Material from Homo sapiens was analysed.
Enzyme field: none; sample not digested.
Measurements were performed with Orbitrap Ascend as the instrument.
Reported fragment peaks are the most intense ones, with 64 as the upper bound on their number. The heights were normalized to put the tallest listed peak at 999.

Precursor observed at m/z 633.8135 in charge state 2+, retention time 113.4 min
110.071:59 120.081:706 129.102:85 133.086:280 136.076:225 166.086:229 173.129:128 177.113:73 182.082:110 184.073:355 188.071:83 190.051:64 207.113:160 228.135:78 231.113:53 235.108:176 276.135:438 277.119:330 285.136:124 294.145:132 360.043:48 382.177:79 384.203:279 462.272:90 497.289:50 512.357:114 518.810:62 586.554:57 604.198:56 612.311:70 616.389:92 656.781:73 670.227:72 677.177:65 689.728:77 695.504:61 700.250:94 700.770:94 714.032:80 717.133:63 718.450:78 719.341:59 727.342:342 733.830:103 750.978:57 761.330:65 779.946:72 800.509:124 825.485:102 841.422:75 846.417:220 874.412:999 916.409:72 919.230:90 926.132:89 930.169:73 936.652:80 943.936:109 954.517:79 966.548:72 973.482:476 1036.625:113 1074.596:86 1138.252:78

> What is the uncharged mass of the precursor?
In daltons, 1265.612, from (m/z − 1.00728) × 2.

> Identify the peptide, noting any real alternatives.
FHVIDDFVQF [99%]

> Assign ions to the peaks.
  110.071 immonium H
  120.081 immonium F
  166.086 y1
  228.135 int. VQ
  276.135 y2-18
  277.119 y2-17
  285.136 b2
  294.145 y2
  384.203 b3
  497.289 b4
  612.311 b5
  727.342 b6
  846.417 a7
  874.412 b7
  973.482 b8